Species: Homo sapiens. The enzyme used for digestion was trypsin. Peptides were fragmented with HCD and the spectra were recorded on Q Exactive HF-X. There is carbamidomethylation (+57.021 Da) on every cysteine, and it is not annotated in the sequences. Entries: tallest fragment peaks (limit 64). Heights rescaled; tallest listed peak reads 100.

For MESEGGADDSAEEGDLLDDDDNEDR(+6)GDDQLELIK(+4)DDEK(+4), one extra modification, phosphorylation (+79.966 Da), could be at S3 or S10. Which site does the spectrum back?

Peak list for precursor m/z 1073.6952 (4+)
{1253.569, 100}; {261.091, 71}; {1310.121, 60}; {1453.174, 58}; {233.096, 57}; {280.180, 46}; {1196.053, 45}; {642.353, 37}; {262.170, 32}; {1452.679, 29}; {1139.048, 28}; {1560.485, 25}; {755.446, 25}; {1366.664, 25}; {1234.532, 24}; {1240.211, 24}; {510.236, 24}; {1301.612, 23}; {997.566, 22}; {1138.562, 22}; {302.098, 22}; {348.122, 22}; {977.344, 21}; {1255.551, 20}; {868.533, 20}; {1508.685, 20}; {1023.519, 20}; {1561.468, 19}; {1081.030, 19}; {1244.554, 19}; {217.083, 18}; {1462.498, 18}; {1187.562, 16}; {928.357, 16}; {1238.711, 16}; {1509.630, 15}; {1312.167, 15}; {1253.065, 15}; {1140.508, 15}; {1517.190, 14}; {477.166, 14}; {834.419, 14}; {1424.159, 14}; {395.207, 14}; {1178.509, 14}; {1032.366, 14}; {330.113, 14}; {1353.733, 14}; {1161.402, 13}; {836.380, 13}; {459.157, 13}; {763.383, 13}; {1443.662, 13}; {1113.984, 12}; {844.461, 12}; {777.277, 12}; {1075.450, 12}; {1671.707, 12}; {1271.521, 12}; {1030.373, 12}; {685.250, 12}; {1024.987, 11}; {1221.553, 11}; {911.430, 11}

S10 is the site: MESEGGADDS(ph)AEEGDLLDDDDNEDR(+6)GDDQLELIK(+4)DDEK(+4). Evidence: b3 at 348.122, b4 at 477.166 and y32(3+) at 1234.532. Fits S10. Does not fit S3.

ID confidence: confident
Fragment annotation: 217.08 internal ES; 233.10 a2; 261.09 b2; 262.17 y2-H2O; 280.18 y2; 302.10 internal ADD; 330.11 b3-H2O; 348.12 b3; 395.21 y3; 459.16 b4-H2O; 477.17 b4; 510.24 y4; 642.35 y5; 755.45 y6; 763.38 y13(2+); 777.28 b8; 844.46 y14(2+); 868.53 y7; 911.43 y23(3+); 997.57 y8; 1023.52 y17(2+); 1032.37 b11-H3PO4; 1081.03 y18(2+); 1138.56 y19(2+); 1161.40 b12-H3PO4; 1187.56 y20-NH3(2+); 1196.05 y20(2+); 1234.53 y32(3+); 1238.71 y10; 1244.55 y21-H2O(2+); 1253.57 y21(2+); 1301.61 y22-NH3(2+); 1310.12 y22(2+); 1353.73 y11; 1366.66 y23(2+); 1424.16 y24(2+); 1443.66 y25-H2O(2+); 1452.68 y25(2+); 1453.17 y25(2+) iso1; 1462.50 b15-H3PO4; 1508.69 y26-NH3(2+); 1517.19 y26(2+); 1560.49 b15